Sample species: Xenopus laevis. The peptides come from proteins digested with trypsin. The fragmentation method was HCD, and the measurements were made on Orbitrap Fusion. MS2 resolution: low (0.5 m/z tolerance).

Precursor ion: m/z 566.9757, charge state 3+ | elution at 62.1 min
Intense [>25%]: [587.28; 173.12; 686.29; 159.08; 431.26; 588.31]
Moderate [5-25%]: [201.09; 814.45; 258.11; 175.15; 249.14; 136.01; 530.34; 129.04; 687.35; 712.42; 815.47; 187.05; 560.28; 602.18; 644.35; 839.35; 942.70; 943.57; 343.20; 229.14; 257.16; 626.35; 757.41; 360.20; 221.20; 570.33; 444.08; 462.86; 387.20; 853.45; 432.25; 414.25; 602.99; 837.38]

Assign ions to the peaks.
587.28 (y6); 173.12 (a2); 686.29 (y7); 431.26 (y4); 588.31 (y6 iso1); 201.09 (b2); 814.45 (y8); 258.11 (b3); 175.15 (y1); 530.34 (y5); 687.35 (y7 iso1); 712.42 (y14-18(2+)); 815.47 (y8 iso1); 644.35 (b7); 343.20 (y3-17 or a4); 757.41 (b8); 360.20 (y3); 570.33 (y6-17); 462.86 (y9-18(2+)); 432.25 (y4 iso1)

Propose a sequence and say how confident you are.
SIGLASDLQQVGVAANR [very high, 99%]

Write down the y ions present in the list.
y1, y3, y4, y5, y6, y7 and y8.

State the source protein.
Eukaryotic translation initiation factor 3 subunit F (EIF3F, A0A248RGK4), residues 190 to 206; the same sequence is also encoded elsewhere (other genes: 1).